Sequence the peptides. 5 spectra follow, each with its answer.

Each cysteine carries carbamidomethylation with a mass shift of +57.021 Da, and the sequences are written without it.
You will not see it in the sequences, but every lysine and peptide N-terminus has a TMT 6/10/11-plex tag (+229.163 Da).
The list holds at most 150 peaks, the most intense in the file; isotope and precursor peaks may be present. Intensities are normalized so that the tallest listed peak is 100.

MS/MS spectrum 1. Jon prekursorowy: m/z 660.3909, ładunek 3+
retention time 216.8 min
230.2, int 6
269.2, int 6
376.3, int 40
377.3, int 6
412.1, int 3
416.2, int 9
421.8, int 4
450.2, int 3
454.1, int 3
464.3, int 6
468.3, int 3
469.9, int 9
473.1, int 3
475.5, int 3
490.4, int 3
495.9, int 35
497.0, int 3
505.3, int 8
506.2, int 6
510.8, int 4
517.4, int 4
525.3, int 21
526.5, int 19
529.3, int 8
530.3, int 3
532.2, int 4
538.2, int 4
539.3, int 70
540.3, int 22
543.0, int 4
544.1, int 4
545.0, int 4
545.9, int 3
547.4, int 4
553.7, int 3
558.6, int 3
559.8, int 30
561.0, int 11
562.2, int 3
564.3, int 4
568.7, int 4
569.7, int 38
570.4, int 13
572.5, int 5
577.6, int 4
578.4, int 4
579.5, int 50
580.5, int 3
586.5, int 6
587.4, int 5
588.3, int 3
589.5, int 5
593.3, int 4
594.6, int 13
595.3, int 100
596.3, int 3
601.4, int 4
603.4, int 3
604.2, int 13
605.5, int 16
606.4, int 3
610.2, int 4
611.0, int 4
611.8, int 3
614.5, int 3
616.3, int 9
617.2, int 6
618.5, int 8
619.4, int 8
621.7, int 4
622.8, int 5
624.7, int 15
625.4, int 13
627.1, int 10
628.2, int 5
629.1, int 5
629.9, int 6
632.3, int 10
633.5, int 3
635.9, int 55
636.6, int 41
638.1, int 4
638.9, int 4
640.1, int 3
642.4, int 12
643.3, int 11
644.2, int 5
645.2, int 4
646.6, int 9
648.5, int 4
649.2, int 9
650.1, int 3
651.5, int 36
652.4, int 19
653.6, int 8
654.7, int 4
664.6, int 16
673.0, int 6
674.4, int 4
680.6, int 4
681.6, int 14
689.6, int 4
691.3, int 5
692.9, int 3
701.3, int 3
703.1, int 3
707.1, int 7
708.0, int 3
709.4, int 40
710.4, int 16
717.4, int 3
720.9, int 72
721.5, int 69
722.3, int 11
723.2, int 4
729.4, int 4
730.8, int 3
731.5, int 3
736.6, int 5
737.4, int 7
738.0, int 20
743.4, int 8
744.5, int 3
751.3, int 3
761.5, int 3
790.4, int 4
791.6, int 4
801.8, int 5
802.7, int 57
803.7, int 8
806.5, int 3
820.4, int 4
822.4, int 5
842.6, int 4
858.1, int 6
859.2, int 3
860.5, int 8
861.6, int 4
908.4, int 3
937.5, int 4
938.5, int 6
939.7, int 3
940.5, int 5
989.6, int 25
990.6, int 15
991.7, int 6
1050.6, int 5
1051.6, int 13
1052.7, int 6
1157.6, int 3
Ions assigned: y1 +K = 376.3, y2 +Y = 539.3, y3 +I = 652.4, y4 +G = 709.4, y7^2 +PAL = 495.9, b2 +SF = 464.3, b4 +PL = 674.4, b5 +S = 761.5, b6 +V = 860.5, b7 +E = 989.6, b9 +PA = 1157.6, b9^2 = 579.5, b10^2 +L = 635.9, b11^2 +G = 664.6, b12^2 +I = 720.9, b13^2 +Y = 802.7, b9-H2O^2 = 570.4, b10-H2O^2 = 627.1, y1 isotope = 377.3, y2 isotope = 540.3, y4 isotope = 710.4, b6 isotope = 861.6
Interpretation: SFPLSVEPALGIYK (99%)
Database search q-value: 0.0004
Precursor neutral mass: 1978.151 Da

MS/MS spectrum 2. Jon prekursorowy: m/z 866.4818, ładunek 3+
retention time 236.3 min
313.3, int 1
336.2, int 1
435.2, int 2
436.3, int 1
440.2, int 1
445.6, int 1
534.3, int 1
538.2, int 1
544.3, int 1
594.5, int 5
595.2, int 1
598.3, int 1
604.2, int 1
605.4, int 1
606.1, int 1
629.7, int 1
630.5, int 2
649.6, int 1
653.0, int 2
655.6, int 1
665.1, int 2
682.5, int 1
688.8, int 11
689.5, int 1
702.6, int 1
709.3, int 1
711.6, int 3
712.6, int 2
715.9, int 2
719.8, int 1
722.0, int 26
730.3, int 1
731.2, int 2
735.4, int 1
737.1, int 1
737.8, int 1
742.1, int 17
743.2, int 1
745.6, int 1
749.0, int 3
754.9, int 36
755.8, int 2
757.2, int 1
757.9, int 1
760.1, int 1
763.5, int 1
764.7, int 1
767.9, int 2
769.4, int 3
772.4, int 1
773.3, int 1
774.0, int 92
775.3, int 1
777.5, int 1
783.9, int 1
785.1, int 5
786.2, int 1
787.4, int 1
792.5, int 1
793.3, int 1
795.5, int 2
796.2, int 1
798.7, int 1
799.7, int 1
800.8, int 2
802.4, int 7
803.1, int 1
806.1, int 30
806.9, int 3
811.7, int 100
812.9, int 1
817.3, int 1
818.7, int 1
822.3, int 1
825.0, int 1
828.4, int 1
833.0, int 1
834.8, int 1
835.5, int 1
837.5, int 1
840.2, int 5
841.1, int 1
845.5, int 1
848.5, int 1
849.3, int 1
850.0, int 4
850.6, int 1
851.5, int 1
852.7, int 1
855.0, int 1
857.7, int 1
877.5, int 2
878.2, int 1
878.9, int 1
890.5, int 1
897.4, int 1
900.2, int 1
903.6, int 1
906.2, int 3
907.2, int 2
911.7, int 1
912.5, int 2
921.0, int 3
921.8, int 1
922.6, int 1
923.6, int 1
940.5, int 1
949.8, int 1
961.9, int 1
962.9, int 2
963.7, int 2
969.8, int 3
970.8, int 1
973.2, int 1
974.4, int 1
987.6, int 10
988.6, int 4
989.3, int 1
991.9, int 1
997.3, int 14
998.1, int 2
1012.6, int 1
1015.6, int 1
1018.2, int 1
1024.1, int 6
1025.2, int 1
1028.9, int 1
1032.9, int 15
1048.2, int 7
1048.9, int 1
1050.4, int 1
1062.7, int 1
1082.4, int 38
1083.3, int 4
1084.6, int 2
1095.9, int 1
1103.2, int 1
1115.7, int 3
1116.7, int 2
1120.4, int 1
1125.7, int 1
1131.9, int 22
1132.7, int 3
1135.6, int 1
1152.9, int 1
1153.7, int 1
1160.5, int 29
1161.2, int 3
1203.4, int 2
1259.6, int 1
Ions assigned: y10 = 987.6, y11 +Q = 1115.7, b9^2 = 742.1, b10^2 +Q = 806.1, b14^2 = 997.3, b15^2 +A = 1032.9, b16^2 +V = 1082.4, b17^2 +V = 1131.9, b18^2 +G = 1160.5, y10 isotope = 988.6, y11 isotope = 1116.7
Interpretation: YNTFGEALKQPDGIAVVGIF (99%)
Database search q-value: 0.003
Protein match: Carbonic anhydrase 3 (Ca3, P14141)
Residues: 127-146
Precursor neutral mass: 2596.424 Da

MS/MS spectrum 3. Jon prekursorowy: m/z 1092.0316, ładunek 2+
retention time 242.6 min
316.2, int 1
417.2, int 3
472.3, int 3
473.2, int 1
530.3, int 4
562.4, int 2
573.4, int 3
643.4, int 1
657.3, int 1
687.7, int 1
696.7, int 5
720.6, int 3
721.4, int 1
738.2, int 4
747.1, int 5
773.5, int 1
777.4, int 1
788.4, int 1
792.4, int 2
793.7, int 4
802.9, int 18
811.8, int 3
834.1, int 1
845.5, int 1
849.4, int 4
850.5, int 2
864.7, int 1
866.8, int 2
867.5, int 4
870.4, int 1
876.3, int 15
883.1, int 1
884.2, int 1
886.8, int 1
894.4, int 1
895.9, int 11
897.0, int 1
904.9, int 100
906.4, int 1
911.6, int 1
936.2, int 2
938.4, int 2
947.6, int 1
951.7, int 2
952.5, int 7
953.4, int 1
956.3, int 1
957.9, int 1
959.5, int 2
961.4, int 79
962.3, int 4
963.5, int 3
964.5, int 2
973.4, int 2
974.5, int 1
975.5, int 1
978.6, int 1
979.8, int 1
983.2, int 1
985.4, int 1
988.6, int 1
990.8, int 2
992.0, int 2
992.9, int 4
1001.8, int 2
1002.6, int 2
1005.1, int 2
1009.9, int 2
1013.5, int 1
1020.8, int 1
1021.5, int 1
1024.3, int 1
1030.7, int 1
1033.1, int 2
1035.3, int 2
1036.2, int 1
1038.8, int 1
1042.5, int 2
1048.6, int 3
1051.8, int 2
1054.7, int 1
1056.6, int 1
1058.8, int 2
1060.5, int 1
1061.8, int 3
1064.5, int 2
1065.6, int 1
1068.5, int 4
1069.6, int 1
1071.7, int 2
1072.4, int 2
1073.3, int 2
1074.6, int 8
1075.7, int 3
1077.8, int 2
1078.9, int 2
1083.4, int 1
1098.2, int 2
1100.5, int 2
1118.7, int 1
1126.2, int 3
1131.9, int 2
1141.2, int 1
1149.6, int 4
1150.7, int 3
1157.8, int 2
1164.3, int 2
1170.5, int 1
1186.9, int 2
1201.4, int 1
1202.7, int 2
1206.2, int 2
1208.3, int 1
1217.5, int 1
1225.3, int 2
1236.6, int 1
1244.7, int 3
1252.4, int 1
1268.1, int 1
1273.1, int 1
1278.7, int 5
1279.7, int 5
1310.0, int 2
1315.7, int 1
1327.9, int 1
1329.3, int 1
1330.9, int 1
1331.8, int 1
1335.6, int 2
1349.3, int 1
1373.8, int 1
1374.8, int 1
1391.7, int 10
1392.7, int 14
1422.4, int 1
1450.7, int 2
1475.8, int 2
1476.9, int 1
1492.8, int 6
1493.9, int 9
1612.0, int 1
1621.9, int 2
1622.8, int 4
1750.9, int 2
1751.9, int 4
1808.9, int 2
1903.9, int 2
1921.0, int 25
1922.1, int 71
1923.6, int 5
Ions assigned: b2 +EI = 472.3, b3 +T = 573.4, b4 +F = 720.6, b5 +E = 849.4, b6 +N = 963.5, b8 +GE = 1149.6, b9 +E = 1278.7, b10 +L = 1391.7, b11 +T = 1492.8, b15 = 1921.0, b4 isotope = 721.4, b5 isotope = 850.5, b8 isotope = 1150.7, b9 isotope = 1279.7
Interpretation: EITFENGEELTEEGLPF (90%)
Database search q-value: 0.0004
Protein match: Endoplasmic reticulum resident protein 44 (Erp44, A6KJF6)
Residues: 247-263
Precursor neutral mass: 2182.049 Da

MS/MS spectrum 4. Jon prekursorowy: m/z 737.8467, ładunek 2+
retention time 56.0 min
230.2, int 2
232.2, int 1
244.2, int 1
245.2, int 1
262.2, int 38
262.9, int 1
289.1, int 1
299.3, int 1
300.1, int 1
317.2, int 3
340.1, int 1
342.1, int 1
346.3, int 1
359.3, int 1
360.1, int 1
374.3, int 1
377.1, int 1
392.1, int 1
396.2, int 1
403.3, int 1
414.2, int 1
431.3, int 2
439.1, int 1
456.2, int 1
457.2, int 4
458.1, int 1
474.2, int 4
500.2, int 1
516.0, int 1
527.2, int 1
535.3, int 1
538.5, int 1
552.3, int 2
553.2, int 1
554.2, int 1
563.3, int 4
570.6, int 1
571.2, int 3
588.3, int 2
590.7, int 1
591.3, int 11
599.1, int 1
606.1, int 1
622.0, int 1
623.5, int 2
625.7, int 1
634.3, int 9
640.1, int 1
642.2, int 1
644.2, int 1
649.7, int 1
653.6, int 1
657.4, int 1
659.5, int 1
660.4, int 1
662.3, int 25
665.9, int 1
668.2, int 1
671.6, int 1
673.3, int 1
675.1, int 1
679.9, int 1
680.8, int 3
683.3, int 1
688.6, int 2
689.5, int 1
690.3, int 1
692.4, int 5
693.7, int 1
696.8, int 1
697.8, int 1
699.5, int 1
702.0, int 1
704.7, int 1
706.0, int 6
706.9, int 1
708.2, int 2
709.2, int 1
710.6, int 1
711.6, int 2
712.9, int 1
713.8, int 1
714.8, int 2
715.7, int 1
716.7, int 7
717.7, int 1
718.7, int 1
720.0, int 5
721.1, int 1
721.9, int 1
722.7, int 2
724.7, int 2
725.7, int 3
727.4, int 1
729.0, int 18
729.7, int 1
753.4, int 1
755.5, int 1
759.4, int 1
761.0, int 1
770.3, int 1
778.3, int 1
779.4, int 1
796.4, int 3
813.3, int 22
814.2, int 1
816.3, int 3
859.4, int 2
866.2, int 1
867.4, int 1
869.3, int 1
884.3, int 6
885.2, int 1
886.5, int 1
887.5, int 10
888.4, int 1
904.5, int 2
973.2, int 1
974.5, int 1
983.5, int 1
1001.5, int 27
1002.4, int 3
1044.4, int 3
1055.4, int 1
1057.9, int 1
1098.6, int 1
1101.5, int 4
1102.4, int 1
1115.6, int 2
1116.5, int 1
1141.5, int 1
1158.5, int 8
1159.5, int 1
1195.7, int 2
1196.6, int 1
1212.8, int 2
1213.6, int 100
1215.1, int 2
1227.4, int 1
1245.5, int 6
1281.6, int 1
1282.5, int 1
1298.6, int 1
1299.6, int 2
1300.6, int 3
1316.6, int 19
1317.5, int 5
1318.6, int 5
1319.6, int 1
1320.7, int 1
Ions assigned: y2 +SR = 262.2, y4 +PD = 474.2, y5 +N = 588.3, y8 +PGA = 813.3, y9 +A = 884.3, y10 +C = 1044.4, y11 +G = 1101.5, y12 +G = 1158.5, b1 +S = 317.2, b4 +GGC = 591.3, b5 +A = 662.3, b7 +PG = 816.3, b8 +A = 887.5, b9 +N = 1001.5, b11 +PD = 1213.6, b12 +S = 1300.6, y4-NH3 = 457.2, y5-NH3 = 571.2, y8-NH3 = 796.4, b11-H2O = 1195.7, a4 = 563.3, a5 = 634.3, a8 = 859.4, prec-H2O^2 = 729.0, y4-NH3 isotope = 458.1, y8 isotope = 814.2, y9 isotope = 885.2, b8 isotope = 888.4, b9 isotope = 1002.4, y11 isotope = 1102.4, y12 isotope = 1159.5, b11-H2O isotope = 1196.6
Interpretation: SGGCAPGANPDSR (99%)
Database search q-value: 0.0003
Precursor neutral mass: 1473.679 Da

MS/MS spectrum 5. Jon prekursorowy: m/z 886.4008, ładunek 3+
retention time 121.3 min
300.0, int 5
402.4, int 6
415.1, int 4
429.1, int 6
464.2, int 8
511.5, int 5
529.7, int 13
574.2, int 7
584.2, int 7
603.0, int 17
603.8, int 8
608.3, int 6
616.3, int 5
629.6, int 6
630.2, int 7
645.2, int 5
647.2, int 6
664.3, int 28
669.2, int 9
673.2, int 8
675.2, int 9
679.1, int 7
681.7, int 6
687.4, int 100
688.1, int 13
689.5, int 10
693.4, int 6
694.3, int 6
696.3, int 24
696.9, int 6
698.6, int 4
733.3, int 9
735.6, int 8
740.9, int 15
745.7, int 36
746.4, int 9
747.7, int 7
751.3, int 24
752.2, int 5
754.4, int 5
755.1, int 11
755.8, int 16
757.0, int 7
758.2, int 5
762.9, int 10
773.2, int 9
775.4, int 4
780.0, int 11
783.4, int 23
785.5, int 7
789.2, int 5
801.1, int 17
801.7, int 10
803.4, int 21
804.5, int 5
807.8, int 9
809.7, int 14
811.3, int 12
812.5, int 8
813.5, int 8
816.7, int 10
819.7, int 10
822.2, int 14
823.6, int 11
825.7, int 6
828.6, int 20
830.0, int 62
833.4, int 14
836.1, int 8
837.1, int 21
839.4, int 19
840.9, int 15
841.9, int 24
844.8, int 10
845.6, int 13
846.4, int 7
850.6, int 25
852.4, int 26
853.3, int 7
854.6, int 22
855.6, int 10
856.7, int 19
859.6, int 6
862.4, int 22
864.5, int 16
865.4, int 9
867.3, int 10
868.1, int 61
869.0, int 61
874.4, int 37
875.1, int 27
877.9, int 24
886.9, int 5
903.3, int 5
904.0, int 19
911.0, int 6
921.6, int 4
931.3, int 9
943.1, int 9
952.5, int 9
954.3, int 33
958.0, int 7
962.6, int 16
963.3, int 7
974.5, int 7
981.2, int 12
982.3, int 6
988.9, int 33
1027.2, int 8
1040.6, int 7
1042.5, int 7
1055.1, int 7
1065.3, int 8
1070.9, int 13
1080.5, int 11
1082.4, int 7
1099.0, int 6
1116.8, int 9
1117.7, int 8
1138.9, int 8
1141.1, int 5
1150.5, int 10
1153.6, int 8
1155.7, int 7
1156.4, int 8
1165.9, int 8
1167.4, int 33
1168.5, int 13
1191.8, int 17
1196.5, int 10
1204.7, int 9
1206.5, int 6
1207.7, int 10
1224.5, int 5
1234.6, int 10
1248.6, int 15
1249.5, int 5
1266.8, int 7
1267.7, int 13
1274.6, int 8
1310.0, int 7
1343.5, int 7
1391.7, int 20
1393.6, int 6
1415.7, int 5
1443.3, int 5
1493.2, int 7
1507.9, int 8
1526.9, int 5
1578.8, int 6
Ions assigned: y6 = 664.3, y7 +S = 751.3, y8 +T = 852.4, y10 +VE = 1080.5, y11 +S = 1167.4, y16^2 = 836.1, y17^2 +G = 864.5, b11 = 1391.7, b11^2 = 696.3, b12^2 +V = 745.7, b14^2 +SV = 839.4, b16^2 +ET = 954.3, b18^2 +SD = 1055.1, b20^2 +DG = 1141.1, b21^2 +T = 1191.8, y7-H2O = 733.3, y11-NH3 = 1150.5, b5-H2O = 783.4, b10-H2O = 1274.6, b11-H2O^2 = 687.4, b14-H2O^2 = 830.0, b17-H2O^2 = 988.9, y7 isotope = 752.2, y8 isotope = 853.3, y11 isotope = 1168.5
Interpretation: TEEDPEGAM[Oxidation]SVVSVETSDDGTTR (90%)
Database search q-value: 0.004
Protein match: Catenin delta 1 (Ctnnd1, A0ABK0LIE1)
Residues: 113-135
Precursor neutral mass: 2656.181 Da

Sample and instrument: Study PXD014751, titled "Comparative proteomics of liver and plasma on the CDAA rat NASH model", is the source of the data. This sample is of Rattus norvegicus origin. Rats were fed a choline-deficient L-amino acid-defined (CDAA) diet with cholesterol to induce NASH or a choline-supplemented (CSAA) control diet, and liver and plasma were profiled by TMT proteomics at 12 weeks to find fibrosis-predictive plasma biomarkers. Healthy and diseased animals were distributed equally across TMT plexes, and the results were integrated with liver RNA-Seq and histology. Liver homogenised, or plasma depleted of six abundant proteins; SDS denaturation, TCEP/iodoacetamide, acetone precipitation, trypsin/LysC digest, TMT labelling, high-pH reversed-phase fractionation into 8 fractions; nanoLC C18 75 cm, Orbitrap Fusion Lumos SPS-MS3. Conditions of this sample: strain: Han Wistar (RjHan:WI); time: 12 weeks on diet; diet: CDAA and CSAA animals mixed in one TMT plex. Enzyme: trypsin. How were the spectra acquired? On Orbitrap Fusion Lumos, using CID. Fragment m/z values are accurate only to about 0.5.